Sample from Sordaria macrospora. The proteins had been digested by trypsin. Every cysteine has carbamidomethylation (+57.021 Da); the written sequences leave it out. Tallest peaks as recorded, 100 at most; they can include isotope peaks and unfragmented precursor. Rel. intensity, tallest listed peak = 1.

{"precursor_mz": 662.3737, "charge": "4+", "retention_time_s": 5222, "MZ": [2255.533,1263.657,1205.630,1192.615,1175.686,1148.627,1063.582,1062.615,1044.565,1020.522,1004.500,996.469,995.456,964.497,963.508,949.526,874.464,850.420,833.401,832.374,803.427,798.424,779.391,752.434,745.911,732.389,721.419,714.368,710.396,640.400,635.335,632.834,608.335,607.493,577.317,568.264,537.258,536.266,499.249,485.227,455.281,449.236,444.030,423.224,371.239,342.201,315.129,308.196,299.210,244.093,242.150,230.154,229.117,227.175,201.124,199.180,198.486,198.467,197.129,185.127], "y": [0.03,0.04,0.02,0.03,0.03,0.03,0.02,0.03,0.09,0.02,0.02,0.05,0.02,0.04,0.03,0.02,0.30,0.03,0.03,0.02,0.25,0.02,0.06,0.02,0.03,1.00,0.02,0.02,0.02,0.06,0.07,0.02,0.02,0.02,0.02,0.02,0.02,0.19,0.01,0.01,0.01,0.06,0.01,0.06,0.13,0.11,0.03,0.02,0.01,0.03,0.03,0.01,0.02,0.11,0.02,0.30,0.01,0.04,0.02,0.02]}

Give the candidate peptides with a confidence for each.
LIDLGKPPIDINEALGIAAPVSGSASK (0.99)

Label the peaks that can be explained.
732.389 y8, 874.464 y10, 199.180 a2, 803.427 y9, 536.266 y6, 227.175 b2, 342.201 b3, 1044.565 y12, 635.335 y7, 640.400 b6, 423.224 int PPID, 449.236 y5, 1175.686 b11, 242.150 int ALG, 1062.615 b10, 315.129 int NEA, 244.093 int NE, 949.526 b19-17^2, 197.129 int PV, 185.127 int AL, 714.368 y8-18, 201.124 int ID-28, 229.117 int ID, 308.196 int PPI, 499.249 int PVSGSA, 455.281 b4

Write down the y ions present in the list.
y5, y6, y7, y8, y9, y10 and y12.